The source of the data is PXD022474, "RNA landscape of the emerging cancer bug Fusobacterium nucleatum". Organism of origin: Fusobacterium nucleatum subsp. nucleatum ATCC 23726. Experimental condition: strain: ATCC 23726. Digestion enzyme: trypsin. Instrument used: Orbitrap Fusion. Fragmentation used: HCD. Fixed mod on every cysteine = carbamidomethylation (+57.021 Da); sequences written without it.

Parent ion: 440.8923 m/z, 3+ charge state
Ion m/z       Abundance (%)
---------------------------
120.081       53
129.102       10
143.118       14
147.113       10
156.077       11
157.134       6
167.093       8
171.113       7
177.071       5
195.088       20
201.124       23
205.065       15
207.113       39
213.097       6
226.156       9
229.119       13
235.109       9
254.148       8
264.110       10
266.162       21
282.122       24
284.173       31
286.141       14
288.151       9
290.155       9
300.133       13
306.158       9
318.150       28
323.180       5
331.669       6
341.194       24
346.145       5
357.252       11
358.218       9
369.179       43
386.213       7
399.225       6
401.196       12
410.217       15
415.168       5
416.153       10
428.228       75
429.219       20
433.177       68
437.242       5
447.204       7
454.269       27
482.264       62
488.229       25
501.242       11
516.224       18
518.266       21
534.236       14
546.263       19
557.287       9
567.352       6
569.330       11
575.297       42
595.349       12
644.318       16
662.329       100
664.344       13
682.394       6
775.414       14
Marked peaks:
147.11 → y1 +K
284.17 → y2 +H
341.19 → y3 +G
428.23 → y4 +S
575.30 → y5 +F
288.15 → y5(2+)
662.33 → y6 +S
331.67 → y6(2+)
775.41 → y7 +L
205.07 → b2 +M[+15.9949]G
318.15 → b3 +I
433.18 → b4 +D
546.26 → b5 +L
129.10 → y1-H2O
266.16 → y2-H2O
410.22 → y4-H2O
557.29 → y5-H2O
644.32 → y6-H2O
369.18 → b4-CH4SO
415.17 → b4-H2O
482.26 → b5-CH4SO
595.35 → b6-CH4SO
177.07 → a2
290.16 → a3
518.27 → a5
143.12 → int GI-CO
167.09 → int GH-CO
171.11 → int GI
195.09 → int GH
201.12 → int LS
207.11 → int SF-CO
229.12 → int ID
235.11 → int SF
264.11 → int SGH-H2O
282.12 → int SGH
286.14 → int GID
399.23 → int GIDL
120.08 → imm F
Assignment: M[+15.9949]GIDLLSFSGHK
Conf.: 0.99
Modified residues: oxidation on M1; Calculated mass: 1319.6544 Da; Precursor error: +0.5 ppm; Share of listed intensity explained: 76%; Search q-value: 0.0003; From protein: Cysteine desulfurase (nifS, D5RE20); Residues: 190-201; Species: Fusobacterium nucleatum; Residues whose order the peaks leave open: M1-G2